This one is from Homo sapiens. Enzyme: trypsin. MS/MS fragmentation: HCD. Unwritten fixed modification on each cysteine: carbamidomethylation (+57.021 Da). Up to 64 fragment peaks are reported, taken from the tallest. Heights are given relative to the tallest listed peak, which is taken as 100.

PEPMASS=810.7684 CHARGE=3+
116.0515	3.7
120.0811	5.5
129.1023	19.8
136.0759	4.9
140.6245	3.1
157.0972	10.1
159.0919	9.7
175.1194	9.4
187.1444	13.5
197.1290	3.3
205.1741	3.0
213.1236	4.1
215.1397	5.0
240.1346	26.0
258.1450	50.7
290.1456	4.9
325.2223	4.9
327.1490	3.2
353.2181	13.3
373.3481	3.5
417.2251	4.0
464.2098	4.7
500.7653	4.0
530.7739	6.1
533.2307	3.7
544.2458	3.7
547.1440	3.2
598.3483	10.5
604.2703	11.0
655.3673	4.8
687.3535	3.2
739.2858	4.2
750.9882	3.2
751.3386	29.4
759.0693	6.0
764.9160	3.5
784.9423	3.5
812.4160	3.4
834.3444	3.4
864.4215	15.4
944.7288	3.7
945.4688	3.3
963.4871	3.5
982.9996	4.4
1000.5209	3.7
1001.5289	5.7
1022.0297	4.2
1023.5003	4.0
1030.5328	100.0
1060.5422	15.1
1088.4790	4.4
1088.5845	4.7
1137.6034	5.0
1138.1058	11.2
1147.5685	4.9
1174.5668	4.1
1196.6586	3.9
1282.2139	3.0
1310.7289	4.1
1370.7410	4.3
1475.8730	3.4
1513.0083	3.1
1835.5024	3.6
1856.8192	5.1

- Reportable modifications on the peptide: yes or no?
  Modified: yes (deamidation on Q21).

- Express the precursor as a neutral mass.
  Multiplying (m/z − 1.00728) by 3 gives a neutral mass of 2429.283 Da.

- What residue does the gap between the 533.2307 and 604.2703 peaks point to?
  That is a gap of 71.0396, so it matches alanine (A) (residue mass 71.0371).

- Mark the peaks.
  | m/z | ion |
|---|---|
| 1030.5328 | y19++ |
| 258.1450 | b3 |
| 751.3386 | y7 |
| 240.1346 | b3-H2O |
| 129.1023 | a2 |
| 864.4215 | y8 |
| 1060.5422 | y10 |
| 187.1444 | internal TI-CO |
| 353.2181 | b4-H2O |
| 1138.1058 | y21++ isotope |
| 604.2703 | y6 |
| 157.0972 | b2 |
| 175.1194 | y1 |
| 530.7739 | y10++ |
| 120.0811 | Imm-F |
| 215.1397 | internal TI |
| 1137.6034 | y21++ |
| 136.0759 | Imm-Y |
| 290.1456 | y2 |
| 1147.5685 | y11 |
| 1370.7410 | b13 |
| 1022.0297 | y19-NH3++ |
| 417.2251 | internal PYR |
| 533.2307 | y5 |
| 963.4871 | y9 |
| 197.1290 | internal PV |
| 945.4688 | y9-H2O |

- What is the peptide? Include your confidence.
  GVTIPYRPKPSSSPVIFAGGQ[Deamidated]DR (99%)